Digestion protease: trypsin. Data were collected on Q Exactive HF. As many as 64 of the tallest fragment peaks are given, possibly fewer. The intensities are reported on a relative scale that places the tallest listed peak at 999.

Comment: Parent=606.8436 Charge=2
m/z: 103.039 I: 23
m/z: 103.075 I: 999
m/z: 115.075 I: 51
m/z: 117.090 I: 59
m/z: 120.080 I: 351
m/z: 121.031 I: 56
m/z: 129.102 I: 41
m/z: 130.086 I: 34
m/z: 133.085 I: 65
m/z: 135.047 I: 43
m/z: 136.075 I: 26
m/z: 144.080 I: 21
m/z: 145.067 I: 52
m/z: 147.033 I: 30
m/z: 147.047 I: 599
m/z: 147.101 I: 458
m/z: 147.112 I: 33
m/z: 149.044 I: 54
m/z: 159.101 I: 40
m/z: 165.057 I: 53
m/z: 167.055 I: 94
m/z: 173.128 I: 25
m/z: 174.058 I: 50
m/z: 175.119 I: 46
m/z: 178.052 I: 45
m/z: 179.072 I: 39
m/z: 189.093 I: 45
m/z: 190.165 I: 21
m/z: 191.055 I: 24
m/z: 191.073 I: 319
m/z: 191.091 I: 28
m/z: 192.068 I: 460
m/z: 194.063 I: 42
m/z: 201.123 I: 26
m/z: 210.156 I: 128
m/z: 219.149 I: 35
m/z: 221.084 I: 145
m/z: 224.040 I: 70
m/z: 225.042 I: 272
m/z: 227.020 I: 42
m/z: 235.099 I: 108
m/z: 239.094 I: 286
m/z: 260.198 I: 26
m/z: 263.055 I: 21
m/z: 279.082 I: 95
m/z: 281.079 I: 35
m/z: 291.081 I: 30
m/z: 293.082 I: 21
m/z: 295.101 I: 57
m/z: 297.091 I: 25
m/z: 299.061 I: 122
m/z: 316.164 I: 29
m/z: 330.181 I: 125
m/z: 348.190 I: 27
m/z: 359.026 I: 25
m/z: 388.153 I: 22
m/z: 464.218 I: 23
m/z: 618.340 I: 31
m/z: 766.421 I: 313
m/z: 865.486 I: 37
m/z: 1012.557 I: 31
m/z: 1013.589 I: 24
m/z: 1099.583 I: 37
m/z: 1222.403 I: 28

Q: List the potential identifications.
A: ISFVPFAIYR
P(correct): 98%

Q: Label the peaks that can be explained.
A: 175.119 y1, 766.421 y6, 865.486 y7, 1012.557 y8, 1099.583 y9, 201.123 b2, 348.190 b3, 330.181 b3-18, 173.128 a2, 120.080 immonium F, 136.075 immonium Y

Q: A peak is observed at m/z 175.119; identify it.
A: The signal at m/z 175.119 corresponds to y1, namely the last residue (R), charge 1+.

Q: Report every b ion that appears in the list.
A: b2 and b3.

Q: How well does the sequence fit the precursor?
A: The calculated value is m/z 606.8424, and the resulting error is +2.0 ppm.